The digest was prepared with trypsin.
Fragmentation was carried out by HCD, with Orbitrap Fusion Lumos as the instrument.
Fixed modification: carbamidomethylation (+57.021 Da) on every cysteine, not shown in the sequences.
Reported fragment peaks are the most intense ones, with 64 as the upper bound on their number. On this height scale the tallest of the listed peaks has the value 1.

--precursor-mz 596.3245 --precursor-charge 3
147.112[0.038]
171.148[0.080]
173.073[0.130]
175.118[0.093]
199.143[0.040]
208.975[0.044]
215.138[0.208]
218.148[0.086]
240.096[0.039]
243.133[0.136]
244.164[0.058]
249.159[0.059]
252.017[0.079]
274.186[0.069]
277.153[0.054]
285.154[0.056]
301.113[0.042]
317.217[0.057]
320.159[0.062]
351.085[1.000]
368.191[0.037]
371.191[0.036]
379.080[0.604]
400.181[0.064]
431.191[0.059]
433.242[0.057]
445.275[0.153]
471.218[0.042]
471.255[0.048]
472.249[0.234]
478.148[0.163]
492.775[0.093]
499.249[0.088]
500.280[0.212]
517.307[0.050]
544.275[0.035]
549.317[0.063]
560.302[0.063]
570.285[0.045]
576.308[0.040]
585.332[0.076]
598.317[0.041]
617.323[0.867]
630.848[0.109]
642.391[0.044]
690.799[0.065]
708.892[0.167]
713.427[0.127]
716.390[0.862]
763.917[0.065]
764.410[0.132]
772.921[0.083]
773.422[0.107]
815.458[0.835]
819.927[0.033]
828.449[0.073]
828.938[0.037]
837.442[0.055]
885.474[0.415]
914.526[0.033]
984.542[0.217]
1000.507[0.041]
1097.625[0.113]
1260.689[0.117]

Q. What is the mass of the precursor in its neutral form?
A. 1785.952 Da, where the mass equals 3 times (m/z − 1.00728).

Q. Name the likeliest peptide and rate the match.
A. IEQGVYLVGDKLPAER
Certainty: high, 99%
Other candidates: nothing close

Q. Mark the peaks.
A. 175.12 is y1 | 215.14 is a2 | 243.13 is b2 | 285.15 is int. QGV | 320.16 is int. GVY | 371.19 is b3 | 433.24 is int. GVYL | 472.25 is y4 | 492.78 is y9^2 | 549.32 is y10^2 | 585.33 is y5 | 630.85 is y11^2 | 708.89 is y13^2 | 713.43 is y6 | 763.92 is y14-H2O^2 | 764.41 is y14-NH3^2 | 772.92 is y14^2 | 773.42 is y14^2 iso1 | 828.45 is y7 | 837.44 is y15^2 | 885.47 is y8 | 984.54 is y9 | 1097.63 is y10 | 1260.69 is y11

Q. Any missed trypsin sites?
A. Number missed: 1, directly after K11.